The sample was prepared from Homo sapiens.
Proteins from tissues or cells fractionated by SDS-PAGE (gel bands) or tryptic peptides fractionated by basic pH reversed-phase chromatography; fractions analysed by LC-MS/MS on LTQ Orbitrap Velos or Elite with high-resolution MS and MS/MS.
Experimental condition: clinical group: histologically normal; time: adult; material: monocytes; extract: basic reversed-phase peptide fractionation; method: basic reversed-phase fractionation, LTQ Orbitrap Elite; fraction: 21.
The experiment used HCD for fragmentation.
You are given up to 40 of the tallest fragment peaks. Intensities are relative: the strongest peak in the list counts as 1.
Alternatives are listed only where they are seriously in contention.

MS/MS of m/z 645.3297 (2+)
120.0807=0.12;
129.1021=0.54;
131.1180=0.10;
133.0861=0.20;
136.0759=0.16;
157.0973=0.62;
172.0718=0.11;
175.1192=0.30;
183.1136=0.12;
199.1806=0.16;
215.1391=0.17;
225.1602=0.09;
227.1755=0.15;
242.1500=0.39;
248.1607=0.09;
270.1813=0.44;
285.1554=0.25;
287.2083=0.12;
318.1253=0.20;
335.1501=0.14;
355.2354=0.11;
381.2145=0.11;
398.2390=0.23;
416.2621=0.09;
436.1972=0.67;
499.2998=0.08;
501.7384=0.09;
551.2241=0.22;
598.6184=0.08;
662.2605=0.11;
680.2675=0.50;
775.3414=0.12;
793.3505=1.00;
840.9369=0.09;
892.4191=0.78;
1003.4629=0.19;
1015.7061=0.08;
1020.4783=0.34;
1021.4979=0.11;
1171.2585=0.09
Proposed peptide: [Carbamyl]-LLQVLEDTC[Carbamidomethyl]R, 0.99
PTMs: carbamylation on the N-terminus and carbamidomethylation on C9; Precursor error: +0.2 ppm; Intensity explained: 71%; From protein: Tether containing UBX domain for GLUT4 (ASPSCR1, Q9BZE9); Residues: 32-41; Taxon: Homo sapiens; Residues whose order the peaks leave open: none
Labelled peaks: a1 (129.1021), b1 (157.0973), y1 (175.1192), internal-LQ (242.1500), b2 (270.1813), y2-NH3 (318.1253), y2 (335.1501), b3-NH3 (381.2145), b3 (398.2390), y3 (436.1972), y8-H2O++ (501.7384), y4 (551.2241), y5-H2O (662.2605), y5 (680.2675), y6-H2O (775.3414), y6 (793.3505), y7 (892.4191), y8 (1020.4783)